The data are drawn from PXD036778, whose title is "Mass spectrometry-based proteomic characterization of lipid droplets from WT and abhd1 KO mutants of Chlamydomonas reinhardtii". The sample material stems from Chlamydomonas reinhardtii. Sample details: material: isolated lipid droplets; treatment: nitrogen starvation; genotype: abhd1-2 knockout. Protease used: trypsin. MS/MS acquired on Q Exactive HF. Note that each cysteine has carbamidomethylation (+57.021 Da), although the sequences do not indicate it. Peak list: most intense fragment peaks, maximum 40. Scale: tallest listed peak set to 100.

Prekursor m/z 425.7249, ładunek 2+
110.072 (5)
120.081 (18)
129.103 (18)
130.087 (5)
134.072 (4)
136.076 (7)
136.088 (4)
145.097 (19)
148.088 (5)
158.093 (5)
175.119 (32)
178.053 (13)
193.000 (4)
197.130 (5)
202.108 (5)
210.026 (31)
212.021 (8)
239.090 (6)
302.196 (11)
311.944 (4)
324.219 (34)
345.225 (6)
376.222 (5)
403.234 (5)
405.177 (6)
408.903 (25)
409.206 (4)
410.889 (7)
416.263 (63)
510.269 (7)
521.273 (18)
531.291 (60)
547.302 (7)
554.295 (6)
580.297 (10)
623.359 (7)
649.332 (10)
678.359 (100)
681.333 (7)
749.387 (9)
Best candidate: TAFDAAVR
Confidence: 99%
Elemental formula: C37H59N11O12
Mass error: +0.9 ppm
Explained intensity: 51%
Cleavages seen: 5 of 7
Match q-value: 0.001
Protein's organism: Chlamydomonas reinhardtii
Neutral mass: 849.435 Da
Residues whose order the peaks leave open: T1-A2, A6-V7
Assigned peaks:
175.12 y1
345.23 y3
416.26 y4
531.29 y5
678.36 y6
158.09 y1-17
145.10 a2
405.18 internal AFDA
120.08 imm F